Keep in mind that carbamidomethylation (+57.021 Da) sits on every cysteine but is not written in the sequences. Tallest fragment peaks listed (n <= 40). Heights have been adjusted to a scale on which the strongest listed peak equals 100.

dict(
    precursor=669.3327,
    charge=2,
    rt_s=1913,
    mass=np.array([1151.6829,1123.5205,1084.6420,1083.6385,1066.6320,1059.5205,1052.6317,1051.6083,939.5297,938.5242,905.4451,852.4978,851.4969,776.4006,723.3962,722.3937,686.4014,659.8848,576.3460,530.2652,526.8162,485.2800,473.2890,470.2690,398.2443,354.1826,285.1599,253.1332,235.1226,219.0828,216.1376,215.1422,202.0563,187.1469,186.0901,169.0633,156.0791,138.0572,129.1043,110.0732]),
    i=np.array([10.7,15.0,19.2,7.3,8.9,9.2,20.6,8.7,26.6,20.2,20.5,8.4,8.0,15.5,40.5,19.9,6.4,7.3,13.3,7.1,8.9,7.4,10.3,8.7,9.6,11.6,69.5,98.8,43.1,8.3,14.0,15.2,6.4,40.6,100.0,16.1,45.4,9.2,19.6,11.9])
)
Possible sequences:
- TIAM[+15.9949]ESTDGLQR, probability 90%
Mods: oxidation on M4
Formula: C53H92N16O22S
Precursor mass error: +16.1 ppm
Backbone bonds with an ion: 4 of 11
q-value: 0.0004
Stretches of unproven order: T1-I2, A3-M4, S6-D8, G9-R12
Ion assignments: 187.15 -> a2, 215.14 -> b2, 473.29 -> y4, 776.40 -> y7, 905.45 -> y8, 1059.52 -> y10-64, 1123.52 -> y10

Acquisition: The sample: material: bacterial cells; medium: meat simulation medium; time: exponential growth phase. Proteolysis: trypsin. The instrument was Q Exactive HF-X, and the fragmentation method was HCD.